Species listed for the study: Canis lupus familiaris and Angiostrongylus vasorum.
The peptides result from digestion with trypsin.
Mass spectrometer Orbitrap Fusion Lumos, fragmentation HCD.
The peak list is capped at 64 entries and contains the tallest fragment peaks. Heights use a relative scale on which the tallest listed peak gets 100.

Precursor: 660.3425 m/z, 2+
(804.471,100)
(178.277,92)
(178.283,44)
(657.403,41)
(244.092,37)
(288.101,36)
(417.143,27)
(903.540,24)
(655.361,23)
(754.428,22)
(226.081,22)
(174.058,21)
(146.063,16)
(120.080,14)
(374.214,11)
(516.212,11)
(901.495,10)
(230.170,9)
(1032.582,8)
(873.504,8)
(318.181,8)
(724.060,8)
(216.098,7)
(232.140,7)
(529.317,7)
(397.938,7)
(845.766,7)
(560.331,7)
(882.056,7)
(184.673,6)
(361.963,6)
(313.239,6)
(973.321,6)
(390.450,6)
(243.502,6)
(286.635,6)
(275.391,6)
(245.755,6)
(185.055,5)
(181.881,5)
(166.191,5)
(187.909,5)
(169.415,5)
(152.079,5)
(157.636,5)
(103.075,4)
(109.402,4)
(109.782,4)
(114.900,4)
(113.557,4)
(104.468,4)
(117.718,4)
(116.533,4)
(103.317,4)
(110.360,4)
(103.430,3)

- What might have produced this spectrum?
  (+42.01)-MNEVFGLIAAGR
Probability correct: 99%

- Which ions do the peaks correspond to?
  120.080	imm. F
146.063	a1+
174.058	b1+
216.098	NE-CO internal
226.081	NE-H2O internal
232.140	y2+
244.092	NE internal
288.101	b2+
318.181	FGL internal
374.214	y4+
417.143	b3+
516.212	b4+
657.403	y7+
804.471	y8+
903.540	y9+
1032.582	y10+